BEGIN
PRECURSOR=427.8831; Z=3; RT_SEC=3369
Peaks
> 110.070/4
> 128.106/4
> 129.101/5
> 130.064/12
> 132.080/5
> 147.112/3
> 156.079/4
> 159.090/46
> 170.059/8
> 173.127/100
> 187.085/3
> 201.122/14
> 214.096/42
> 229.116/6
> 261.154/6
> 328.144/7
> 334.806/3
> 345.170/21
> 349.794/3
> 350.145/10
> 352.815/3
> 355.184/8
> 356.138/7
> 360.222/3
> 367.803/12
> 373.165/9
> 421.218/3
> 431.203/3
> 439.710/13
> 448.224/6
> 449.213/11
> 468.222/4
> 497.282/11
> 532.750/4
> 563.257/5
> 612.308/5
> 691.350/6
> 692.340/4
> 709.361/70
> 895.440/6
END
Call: SLWWPDHVNK
Est. probability: 0.99
Error: -2.1 ppm | Intensity explained: 74% | Cleavages seen: 8 of 9 | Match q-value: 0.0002 | Residues the ladder does not order: S1-L2
Fragment matches: 173.13 is a_2 | 709.36 is y_6 | 159.09 is W immonium | 345.17 is internal-WW-CO | 201.12 is b_2 | 439.71 is y_7-NH3^2 | 449.21 is internal-PDHV | 497.28 is y_4 | 350.15 is internal-PDH | 373.17 is internal-WW | 355.18 is y_6^2 | 448.22 is y_7^2 | 895.44 is y_7 | 691.35 is y_6-H2O | 261.15 is y_2 | 129.10 is y_1-H2O | 563.26 is internal-PDHVN | 612.31 is y_5 | 110.07 is H immonium | 692.34 is y_6-NH3 | 532.75 is y_8-NH3^2 | 360.22 is y_3 | 147.11 is y_1

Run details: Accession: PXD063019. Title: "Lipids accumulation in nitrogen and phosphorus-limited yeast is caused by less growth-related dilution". Organisms in this study: Yarrowia lipolytica and Rhodotorula toruloides. The protein sample was treated with trypsin for digestion. Fragmentation | HCD.